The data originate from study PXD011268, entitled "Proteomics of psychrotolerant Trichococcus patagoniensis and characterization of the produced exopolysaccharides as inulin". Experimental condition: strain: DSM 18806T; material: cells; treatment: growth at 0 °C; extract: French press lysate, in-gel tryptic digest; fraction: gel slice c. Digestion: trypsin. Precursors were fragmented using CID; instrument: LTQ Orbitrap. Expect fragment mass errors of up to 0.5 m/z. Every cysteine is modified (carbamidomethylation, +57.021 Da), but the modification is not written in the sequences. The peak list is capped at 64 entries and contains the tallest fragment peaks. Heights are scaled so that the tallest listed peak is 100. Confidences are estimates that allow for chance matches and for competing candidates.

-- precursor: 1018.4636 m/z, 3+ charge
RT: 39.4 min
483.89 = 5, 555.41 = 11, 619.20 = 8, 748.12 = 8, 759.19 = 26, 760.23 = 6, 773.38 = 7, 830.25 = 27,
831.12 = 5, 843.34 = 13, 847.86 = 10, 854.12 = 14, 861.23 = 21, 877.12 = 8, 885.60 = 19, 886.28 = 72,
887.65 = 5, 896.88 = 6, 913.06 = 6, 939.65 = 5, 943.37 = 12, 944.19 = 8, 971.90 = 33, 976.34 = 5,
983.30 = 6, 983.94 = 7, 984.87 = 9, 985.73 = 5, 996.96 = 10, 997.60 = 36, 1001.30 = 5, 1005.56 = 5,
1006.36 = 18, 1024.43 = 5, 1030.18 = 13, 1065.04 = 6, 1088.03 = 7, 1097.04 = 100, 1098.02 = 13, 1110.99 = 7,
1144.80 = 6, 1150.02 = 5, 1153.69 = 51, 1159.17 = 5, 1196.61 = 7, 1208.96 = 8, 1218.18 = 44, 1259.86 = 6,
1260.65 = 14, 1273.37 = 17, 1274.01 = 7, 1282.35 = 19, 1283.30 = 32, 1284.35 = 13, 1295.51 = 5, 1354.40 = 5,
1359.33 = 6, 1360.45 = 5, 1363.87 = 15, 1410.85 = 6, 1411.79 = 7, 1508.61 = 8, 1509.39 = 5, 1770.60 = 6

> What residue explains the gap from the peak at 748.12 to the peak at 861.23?
The spacing of 113.11 matches leucine or isoleucine (L/I), whose residue mass is 113.08.

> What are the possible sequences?
TPEYQELYSGDPQWVTESIAGM(+15.99)AHDGR
P(correct): 99%

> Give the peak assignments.
555.41 is y5; 619.20 is b5; 748.12 is b6; 759.19 is y7; 760.23 is y7 isotope; 773.38 is y14^2+; 830.25 is y8; 831.12 is y8 isotope; 843.34 is b7-18; 847.86 is b14^2+; 861.23 is b7; 877.12 is y16-18^2+ or y16-17^2+; 886.28 is y16^2+; 943.37 is y9; 944.19 is y9 isotope; 971.90 is y18^2+; 984.87 is y26^3+; 1006.36 is b8-18 or y19-18^2+; 1024.43 is b8; 1030.18 is y10; 1088.03 is y20-18^2+; 1097.04 is y20^2+; 1153.69 is y21^2+; 1208.96 is y22-18^2+; 1218.18 is y22^2+; 1260.65 is y12; 1273.37 is y23-18^2+ or y23-17^2+; 1282.35 is y23^2+; 1283.30 is b11; 1284.35 is b11 isotope; 1359.33 is y13; 1360.45 is y13 isotope; 1363.87 is y24^2+; 1411.79 is b25^2+; 1508.61 is b13; 1770.60 is y16

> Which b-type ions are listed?
b5, b6, b7, b8, b11, b13, b14 and b25.

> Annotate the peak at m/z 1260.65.
Identity of m/z 1260.65: y12 - the last 12 residues (TESIAGMAHDGR), charge 1+.

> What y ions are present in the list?
y5, y7, y8, y9, y10, y12, y13, y14, y16, y18, y20, y21, y22, y23, y24 and y26.

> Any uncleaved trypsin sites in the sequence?
None present.